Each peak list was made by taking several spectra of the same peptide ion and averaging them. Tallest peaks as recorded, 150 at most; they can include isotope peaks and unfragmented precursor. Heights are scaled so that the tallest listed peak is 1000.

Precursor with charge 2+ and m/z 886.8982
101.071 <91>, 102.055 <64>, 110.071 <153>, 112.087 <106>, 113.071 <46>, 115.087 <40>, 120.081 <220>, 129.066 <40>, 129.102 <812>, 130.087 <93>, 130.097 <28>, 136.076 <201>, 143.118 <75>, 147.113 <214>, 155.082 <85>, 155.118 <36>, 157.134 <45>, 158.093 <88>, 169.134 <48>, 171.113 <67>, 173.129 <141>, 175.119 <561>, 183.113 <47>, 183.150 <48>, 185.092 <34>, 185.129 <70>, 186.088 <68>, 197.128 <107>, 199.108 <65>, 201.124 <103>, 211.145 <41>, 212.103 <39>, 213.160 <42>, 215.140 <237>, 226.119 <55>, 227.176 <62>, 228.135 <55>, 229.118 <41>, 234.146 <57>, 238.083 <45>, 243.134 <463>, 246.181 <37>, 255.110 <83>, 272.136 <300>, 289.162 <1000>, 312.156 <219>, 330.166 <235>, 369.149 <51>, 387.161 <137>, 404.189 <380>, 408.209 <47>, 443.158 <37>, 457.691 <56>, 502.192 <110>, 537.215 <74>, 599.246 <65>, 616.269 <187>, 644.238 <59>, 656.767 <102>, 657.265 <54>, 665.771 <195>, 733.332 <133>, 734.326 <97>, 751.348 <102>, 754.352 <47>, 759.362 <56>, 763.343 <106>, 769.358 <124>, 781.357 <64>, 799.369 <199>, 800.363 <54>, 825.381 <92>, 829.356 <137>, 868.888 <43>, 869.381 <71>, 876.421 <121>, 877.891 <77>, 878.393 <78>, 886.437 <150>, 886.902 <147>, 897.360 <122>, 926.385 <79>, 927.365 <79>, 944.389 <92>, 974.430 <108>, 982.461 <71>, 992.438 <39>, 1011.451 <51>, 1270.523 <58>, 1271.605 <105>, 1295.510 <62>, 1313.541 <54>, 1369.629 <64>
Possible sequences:
1. LESIPGFDIFPDDNR plus a potassium ion in place of a proton (+37.956 Da), site not determined, 99%
Taxon: Escherichia coli
Interpreted peaks: y2 (289.162); y1 (175.119); b2 (243.134); y3 (404.189); y2-NH3 (272.136); a2 (215.140); b3 (330.166); immonium F (120.081); b3-H2O (312.156); y11++ (665.771); y5 (616.269); p++ (886.902); int SI-CO (173.129); y3-NH3 (387.161); y7 (876.421); y4-NH3 (502.192); y6 (763.343); immonium R-NH3 (112.087); int SI (201.124); y11-H2O++ (656.767); y1-NH3 (158.093); int PG (155.082); p-H2O++ isotope (878.393); p-H2O++ (877.891); y5-NH3 (599.246); immonium E (102.055); y11-H2O++ isotope (657.265); int IP-CO (183.150); int SI-H2O (183.113); int IP (211.145)

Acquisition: This sample is of Escherichia coli origin. For these spectra the fragmentation method was HCD.